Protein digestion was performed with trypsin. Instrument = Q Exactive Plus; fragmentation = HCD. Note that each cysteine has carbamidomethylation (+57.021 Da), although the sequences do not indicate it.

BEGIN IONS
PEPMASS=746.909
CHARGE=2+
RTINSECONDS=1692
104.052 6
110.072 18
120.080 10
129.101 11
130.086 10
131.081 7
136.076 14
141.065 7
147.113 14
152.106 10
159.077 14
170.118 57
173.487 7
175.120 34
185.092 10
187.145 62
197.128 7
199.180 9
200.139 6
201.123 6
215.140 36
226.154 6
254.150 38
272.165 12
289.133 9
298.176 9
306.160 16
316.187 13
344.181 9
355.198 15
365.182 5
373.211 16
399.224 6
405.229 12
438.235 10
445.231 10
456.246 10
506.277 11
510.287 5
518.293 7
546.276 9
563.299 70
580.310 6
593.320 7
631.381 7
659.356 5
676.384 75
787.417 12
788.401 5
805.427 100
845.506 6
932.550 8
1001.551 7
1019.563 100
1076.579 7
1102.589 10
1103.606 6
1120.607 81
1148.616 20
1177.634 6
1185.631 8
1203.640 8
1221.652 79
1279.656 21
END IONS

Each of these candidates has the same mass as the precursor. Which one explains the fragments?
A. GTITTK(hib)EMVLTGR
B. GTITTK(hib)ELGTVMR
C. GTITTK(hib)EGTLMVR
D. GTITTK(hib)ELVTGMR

B, i.e. GTITTK(hib)ELGTVMR. In terms of matched b and y ions, the counts are 10 for A, 14 for B, 11 for C and 12 for D.

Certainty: 0.90
Ions assigned:
y8: 1019.563
y7: 805.427
y9: 1120.607
y10: 1221.652
y6: 676.384
y5: 563.299
int. TI-CO: 187.145
b3-H2O: 254.150
int. TI: 215.140
y1: 175.120
b4: 373.211
y2: 306.160
b4-H2O: 355.198
b2: 159.077
int. TK(hib): 316.187
y3: 405.229
b3: 272.165
y7-H2O: 787.417
y4: 506.277
int. TK(hib)E: 445.231
y9-H2O: 1102.589
b5-H2O: 456.246
y5-NH3: 546.276
int. K(hib)E: 344.181
y2-NH3: 289.133
int. TK(hib)-H2O: 298.176
y10-H2O: 1203.640
int. TI-H2O: 197.128
a2: 131.081
y8-H2O: 1001.551
b2-H2O: 141.065
immonium M: 104.052
int. TV: 201.123
y6-NH3: 659.356
y7-NH3: 788.401
y8²⁺: 510.287